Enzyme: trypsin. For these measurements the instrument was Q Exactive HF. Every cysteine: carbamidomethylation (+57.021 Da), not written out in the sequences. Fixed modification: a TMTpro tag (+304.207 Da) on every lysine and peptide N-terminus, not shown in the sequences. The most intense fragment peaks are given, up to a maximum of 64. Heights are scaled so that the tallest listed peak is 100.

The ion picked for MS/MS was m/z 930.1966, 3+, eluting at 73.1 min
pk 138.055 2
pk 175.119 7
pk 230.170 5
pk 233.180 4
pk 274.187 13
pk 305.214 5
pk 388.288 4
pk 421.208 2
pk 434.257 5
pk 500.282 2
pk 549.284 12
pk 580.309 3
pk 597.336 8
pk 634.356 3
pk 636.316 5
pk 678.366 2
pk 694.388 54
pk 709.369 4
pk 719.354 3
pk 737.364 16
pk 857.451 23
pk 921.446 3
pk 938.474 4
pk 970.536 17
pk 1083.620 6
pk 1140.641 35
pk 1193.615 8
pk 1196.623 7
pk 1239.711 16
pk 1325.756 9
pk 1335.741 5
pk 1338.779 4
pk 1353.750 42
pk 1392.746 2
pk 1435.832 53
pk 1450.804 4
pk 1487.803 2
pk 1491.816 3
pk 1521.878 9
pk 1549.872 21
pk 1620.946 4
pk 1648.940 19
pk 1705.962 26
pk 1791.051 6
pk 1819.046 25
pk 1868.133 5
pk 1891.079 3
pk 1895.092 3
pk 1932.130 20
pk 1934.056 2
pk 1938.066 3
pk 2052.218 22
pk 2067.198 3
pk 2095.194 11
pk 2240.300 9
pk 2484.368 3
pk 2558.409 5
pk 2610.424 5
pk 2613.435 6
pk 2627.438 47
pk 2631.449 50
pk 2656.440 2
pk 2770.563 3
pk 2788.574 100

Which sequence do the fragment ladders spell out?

A neutral mass of 2787.568 Da follows from the precursor at m/z 930.1966 with charge 3+.

Start at 19.018 (water plus a proton) and follow the y series from the C-terminus:
y1 175.119: +156.101 = R
y2 274.187: +99.068 = V
y4 500.282: +226.095 = possibly E + P
y5 597.336: +97.054 = P
y6 694.388: +97.052 = P
y7 857.451: +163.063 = Y
y8 970.536: +113.085 = L/I
y9 1083.620: +113.084 = L/I
y10 1140.641: +57.021 = G
y11 1239.711: +99.070 = V
y12 1338.779: +99.068 = V
y13 1435.832: +97.053 = P
y14 1868.133: +432.301 = K(+304.21)
y16 2052.218: +184.085 = possibly P + S
y18 2240.300: +188.082 = possibly S + T
Interval from the last y ion to the full peptide (MH+): 548.28 = possibly D + E, after taking off the terminal +304.21

We read the b series from the N-terminus, starting from a proton (1.007):
b1 434.257: +433.250 = E with the terminal +304.21
b2 549.284: +115.027 = D
b3 636.316: +87.032 = S
b4 737.364: +101.048 = T
b6 921.446: +184.082 = possibly P + S
b7 1353.750: +432.304 = K(+304.21)
b8 1450.804: +97.054 = P
b9 1549.872: +99.068 = V
b10 1648.940: +99.068 = V
b11 1705.962: +57.022 = G
b12 1819.046: +113.084 = L/I
b13 1932.130: +113.084 = L/I
b14 2095.194: +163.064 = Y

So far the sequence reads EDST[184.082]KPVVGLLYPP[226.095]VR, with masses in place of the unread parts. Mass does not tell L from I, so L stands for either.

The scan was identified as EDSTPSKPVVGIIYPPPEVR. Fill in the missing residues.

PS accounts for the 184.082 gap (calc. 184.085).
PE accounts for the 226.095 gap (calc. 226.095).
The whole peptide comes to 2787.567 Da, against 2787.568 measured.

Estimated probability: 99%
Assignments: [(175.119, "y1"), (274.187, "y2"), (305.214, "cleaved tag"), (421.208, "internal PPPE"), (434.257, "b1"), (500.282, "y4"), (549.284, "b2"), (580.309, "y5-NH3"), (597.336, "y5"), (636.316, "b3"), (694.388, "y6"), (709.369, "a4"), (719.354, "b4-H2O"), (737.364, "b4"), (857.451, "y7"), (921.446, "b6"), (970.536, "y8"), (1083.620, "y9"), (1140.641, "y10"), (1239.711, "y11"), (1325.756, "a7"), (1335.741, "b7-H2O"), (1338.779, "y12"), (1353.750, "b7"), (1435.832, "y13"), (1450.804, "b8"), (1521.878, "a9"), (1549.872, "b9"), (1620.946, "a10"), (1648.940, "b10"), (1705.962, "b11"), (1791.051, "a12"), (1819.046, "b12"), (1868.133, "y14"), (1932.130, "b13"), (2052.218, "y16"), (2067.198, "a14"), (2095.194, "b14"), (2240.300, "y18"), (2788.574, "precursor")]